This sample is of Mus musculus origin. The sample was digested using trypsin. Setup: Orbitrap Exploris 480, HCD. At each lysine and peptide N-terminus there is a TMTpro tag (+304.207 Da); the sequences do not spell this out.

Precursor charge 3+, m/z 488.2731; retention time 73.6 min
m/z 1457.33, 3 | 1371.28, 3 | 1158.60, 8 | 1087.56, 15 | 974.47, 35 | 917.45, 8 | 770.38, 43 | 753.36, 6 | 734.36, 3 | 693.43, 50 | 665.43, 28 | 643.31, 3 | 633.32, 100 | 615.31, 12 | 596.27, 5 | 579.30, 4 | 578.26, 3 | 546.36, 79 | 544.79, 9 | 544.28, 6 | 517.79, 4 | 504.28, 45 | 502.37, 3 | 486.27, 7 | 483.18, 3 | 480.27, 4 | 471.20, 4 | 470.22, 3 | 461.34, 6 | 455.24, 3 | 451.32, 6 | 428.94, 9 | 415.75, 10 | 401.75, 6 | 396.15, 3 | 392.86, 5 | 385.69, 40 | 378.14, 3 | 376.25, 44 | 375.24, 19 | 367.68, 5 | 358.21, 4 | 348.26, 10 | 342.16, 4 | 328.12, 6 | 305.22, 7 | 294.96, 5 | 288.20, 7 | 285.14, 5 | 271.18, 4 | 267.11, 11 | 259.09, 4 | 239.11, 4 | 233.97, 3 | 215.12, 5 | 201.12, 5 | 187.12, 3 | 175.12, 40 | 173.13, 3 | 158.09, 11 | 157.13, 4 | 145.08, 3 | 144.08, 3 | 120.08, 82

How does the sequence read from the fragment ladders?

The precursor, m/z 488.2731 with charge state 3+, has neutral mass 1461.797 Da.

y ladder, read from the C-terminal end, beginning with water plus a proton (19.018):
y1 175.12: +156.10 = R
y2 288.20: +113.08 = L/I
y3 375.24: +87.04 = S
y4 504.28: +129.04 = E
y5 633.32: +129.04 = E
y6 770.38: +137.06 = H
y7 917.45: +147.07 = F
y8 974.47: +57.02 = G
y9 1087.56: +113.09 = L/I
Last y -> MH+ (whole peptide): 375.24 = A with the terminal +304.21

b ladder, read from the N-terminal end, beginning with a proton (1.007):
b1 376.25: +375.24 = A with the terminal +304.21
b3 546.36: +170.11 = a gap that may be A + V, or G + L/I (this step gives no order)
b4 693.43: +147.07 = F

Peptide: AIGFHEESLR | calculated mass: 1461.790 Da. Note that the steps do not separate L from I.

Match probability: 99%
Identified fragments: y1 (175.12); y2 (288.20); y3 (375.24); y4 (504.28); y5 (633.32); y6 (770.38); y6^2 (385.69); y7 (917.45); y8 (974.47); y9 (1087.56); y9^2 (544.28); b1 (376.25); b3 (546.36); b4 (693.43); b5^2 (415.75); b6^2 (480.27); b7^2 (544.79); y1-NH3 (158.09); y2-NH3 (271.18); y3-NH3 (358.21); y4-H2O (486.27); y5-H2O (615.31); y6-NH3 (753.36); b8-H2O^2 (579.30); a1 (348.26); a2 (461.34); a4 (665.43); int. SL-CO (173.13); int. SL (201.12); int. HE-CO (239.11); int. EE (259.09); int. HE (267.11); int. FH (285.14); int. GFH (342.16); int. HEE-H2O (378.14); int. HEE (396.15); int. IGFH (455.24); int. GFHE (471.20); int. HEES (483.18); F immonium (120.08); tag ion (305.22)